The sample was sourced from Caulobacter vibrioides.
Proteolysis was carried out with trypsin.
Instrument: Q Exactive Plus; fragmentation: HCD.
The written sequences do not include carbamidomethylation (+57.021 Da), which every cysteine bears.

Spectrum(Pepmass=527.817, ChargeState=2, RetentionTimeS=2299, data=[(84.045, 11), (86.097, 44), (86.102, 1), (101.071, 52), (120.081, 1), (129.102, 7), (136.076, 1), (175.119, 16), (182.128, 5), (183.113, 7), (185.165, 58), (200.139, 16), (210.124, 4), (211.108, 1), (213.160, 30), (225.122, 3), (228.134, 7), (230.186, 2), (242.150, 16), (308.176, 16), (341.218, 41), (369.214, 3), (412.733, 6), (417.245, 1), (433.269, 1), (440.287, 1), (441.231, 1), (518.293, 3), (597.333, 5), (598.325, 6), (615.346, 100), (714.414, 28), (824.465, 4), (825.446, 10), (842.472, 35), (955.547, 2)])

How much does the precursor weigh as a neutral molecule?
It comes to 1053.619 Da, via (m/z − 1.00728) × 2.

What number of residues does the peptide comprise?
Its length is 9 residues.

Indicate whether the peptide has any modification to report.
No reportable modification.

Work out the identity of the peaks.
{"y1": 175.12, "y3": 417.25, "y4": 518.29, "y5": 615.35, "y5²⁺": 308.18, "y6": 714.41, "y7": 842.47, "b2": 213.16, "b3": 341.22, "b4": 440.29, "y5-H2O": 597.33, "y5-NH3": 598.33, "y7-H2O": 824.47, "y7-NH3": 825.45, "y7-H2O²⁺": 412.73, "a2": 185.17, "QV-CO internal": 200.14, "QV internal": 228.13, "LQ internal": 242.15, "PTLE internal": 441.23, "immonium E-H2O": 84.05, "immonium L/I": 86.10, "immonium Q": 101.07}

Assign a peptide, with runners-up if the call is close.
1. VLQVPTLER [99%]

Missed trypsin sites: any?
Missed sites: 0.

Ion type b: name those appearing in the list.
b2, b3 and b4.

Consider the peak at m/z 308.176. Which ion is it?
The peak at m/z 308.176 comes from y5²⁺, that is, the last 5 residues (PTLER), charge 2+.

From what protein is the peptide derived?
Lysine--tRNA ligase (lysS, B8GXH3), residues 226 to 234.